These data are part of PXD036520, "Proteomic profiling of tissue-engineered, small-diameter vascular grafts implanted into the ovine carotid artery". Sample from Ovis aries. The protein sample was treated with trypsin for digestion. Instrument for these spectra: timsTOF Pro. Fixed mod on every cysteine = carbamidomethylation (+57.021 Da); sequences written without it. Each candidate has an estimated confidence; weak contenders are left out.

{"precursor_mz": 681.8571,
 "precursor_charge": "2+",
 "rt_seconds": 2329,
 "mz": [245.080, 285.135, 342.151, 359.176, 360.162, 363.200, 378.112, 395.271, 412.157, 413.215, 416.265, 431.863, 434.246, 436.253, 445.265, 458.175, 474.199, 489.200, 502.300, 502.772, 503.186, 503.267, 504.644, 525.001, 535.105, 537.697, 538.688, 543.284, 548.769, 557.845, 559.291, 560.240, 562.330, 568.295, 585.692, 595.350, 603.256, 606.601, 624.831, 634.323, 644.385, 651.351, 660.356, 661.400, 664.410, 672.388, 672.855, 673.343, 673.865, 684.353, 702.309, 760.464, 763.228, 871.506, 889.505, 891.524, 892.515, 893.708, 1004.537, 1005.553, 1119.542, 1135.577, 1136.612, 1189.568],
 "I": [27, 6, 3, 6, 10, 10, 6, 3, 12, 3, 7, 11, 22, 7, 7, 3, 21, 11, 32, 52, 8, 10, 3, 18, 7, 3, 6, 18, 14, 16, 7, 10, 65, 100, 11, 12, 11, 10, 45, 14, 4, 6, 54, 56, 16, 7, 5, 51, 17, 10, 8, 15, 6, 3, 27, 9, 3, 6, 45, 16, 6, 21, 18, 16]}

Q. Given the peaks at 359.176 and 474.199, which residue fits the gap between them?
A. The residue matching the gap of 115.023 is aspartate (D), residue mass 115.027.

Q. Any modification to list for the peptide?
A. Yes. Reportable: carbamylation on the N-terminus.

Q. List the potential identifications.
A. (+43.01)-ALMDEVVKATSR [85%]

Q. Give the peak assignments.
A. 363.200 is y3, 562.330 is y5, 661.400 is y6, 760.464 is y7, 889.505 is y8, 445.265 is y8^2, 1004.537 is y9, 502.772 is y9^2, 1135.577 is y10, 568.295 is y10^2, 624.831 is y11^2, 359.176 is b3, 474.199 is b4, 603.256 is b5, 702.309 is b6, 644.385 is y6-NH3, 871.506 is y8-H2O, 436.253 is y8-H2O^2, 559.291 is y10-H2O^2, 672.855 is precursor-H2O^2, 673.343 is precursor-NH3^2, 360.162 is int(LMD), 489.200 is int(LMDE)

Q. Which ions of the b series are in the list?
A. b3, b4, b5 and b6.

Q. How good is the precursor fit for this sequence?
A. The calculated m/z comes out at 681.8559, for an error of +1.7 ppm.